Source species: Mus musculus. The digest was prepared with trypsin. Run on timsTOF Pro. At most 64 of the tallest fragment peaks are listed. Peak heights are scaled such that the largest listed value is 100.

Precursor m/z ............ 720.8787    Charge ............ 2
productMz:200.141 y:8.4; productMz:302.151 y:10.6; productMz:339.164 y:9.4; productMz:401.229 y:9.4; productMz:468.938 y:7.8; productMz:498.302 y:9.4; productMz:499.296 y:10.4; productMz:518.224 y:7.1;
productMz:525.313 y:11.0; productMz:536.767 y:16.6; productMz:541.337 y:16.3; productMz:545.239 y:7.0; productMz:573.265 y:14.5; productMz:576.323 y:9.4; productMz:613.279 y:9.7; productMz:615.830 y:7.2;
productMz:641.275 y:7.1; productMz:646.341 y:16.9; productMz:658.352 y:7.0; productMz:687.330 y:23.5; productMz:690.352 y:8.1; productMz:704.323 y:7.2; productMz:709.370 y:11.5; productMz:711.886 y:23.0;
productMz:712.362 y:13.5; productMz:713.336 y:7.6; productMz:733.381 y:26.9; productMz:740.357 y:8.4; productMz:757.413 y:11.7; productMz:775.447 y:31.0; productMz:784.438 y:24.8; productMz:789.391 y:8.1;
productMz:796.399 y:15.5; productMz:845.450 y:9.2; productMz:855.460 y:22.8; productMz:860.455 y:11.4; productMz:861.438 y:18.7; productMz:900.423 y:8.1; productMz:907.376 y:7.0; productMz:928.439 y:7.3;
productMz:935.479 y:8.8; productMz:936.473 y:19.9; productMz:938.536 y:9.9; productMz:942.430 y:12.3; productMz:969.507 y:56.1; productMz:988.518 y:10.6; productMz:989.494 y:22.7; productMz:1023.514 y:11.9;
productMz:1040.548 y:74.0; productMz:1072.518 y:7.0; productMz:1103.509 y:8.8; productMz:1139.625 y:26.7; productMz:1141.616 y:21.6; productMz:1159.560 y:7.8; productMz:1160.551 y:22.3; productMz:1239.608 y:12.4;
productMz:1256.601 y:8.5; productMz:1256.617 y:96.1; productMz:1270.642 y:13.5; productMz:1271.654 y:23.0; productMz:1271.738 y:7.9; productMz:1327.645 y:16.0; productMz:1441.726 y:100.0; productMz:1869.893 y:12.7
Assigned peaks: 541.337 is y5, 784.438 is y7, 855.460 is y8, 969.507 is y9, 1040.548 is y10, 1139.625 is y11, 1270.642 is y12, 302.151 is b2, 401.229 is b3, 900.423 is b8, 1023.514 is y10-NH3, 711.886 is p-H2O 2+, 712.362 is p-NH3 2+
Assignment: [+57.0215]-IMVANANEPGVLR
Probability correct: 80%
Alternatives: IM[+57.0215]VANANEPGVLR [5%]
Source protein: Calmegin (Clgn, P52194)
Residues: 448-460
Precursor neutral mass: 1439.743 Da